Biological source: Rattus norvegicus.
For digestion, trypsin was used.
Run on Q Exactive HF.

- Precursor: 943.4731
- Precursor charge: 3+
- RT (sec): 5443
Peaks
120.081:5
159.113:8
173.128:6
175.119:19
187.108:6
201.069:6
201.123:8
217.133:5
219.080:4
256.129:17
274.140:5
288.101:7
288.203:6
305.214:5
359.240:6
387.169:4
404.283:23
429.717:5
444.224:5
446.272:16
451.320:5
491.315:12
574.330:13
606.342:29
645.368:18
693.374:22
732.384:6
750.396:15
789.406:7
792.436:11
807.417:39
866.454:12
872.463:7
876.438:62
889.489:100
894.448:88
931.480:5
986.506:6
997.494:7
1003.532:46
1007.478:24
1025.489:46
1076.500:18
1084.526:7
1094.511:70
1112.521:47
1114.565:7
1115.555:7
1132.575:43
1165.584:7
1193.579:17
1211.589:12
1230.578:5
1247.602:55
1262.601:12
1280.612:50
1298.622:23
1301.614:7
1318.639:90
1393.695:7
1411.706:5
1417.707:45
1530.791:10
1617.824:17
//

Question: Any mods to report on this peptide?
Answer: Affirmative: a TMTpro tag on the N-terminus and deamidation on N3.

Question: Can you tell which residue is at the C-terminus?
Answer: R = arginine.

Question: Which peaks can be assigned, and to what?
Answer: y1 (175.119) | y2 (288.203) | y3 (359.240) | y4 (446.272) | y5 (574.330) | y6 (645.368) | y7 (792.436) | y8 (889.489) | y9 (1003.532) | y10 (1132.575) | y11 (1247.602) | y12 (1318.639) | y13 (1417.707) | y14 (1530.791) | y15 (1617.824) | b1 (404.283) | b2 (491.315) | b3 (606.342) | b4 (693.374) | b5 (750.396) | b6 (807.417) | b7 (894.448) | b8 (1025.489) | b9 (1112.521) | b10 (1211.589) | b11 (1298.622) | b12 (1411.706) | y8-NH3 (872.463) | y9-NH3 (986.506) | y10-H2O (1114.565) | y10-NH3 (1115.555) | y11-NH3 (1230.578) | y12-NH3 (1301.614) | b5-H2O (732.384) | b6-H2O (789.406) | b7-H2O (876.438) | b8-H2O (1007.478) | b9-H2O (1094.511) | b10-H2O (1193.579) | b11-H2O (1280.612) | b12-H2O (1393.695) | a7 (866.454) | a8 (997.494) | a9 (1084.526) | SV-CO internal (159.113) | SL-CO internal (173.128) | SV internal (187.108) | SM-H2O internal (201.069) | SL internal (201.123) | SM internal (219.080) | SVS-H2O internal (256.129) | SVS internal (274.140) | PFAQ internal (444.224) | Imm-F (120.081) | intact tag (305.214)

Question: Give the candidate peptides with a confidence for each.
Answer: [+304.2071]-VSN[+0.9840]SGGSMSVSLVADENPFAQSALR
Chance of being right: 0.99
Runners-up: none in contention

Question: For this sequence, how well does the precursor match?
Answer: theoretical_mz=943.4734; error=-0.3 ppm.

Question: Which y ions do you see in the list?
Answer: y1, y2, y3, y4, y5, y6, y7, y8, y9, y10, y11, y12, y13, y14 and y15.

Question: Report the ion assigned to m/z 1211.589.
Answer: It is b10 at m/z 1211.589: the first 10 residues (VSNSGGSMSV), charge 1+.

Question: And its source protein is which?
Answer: Gelsolin (Gsn, Q68FP1), residues 301 to 325.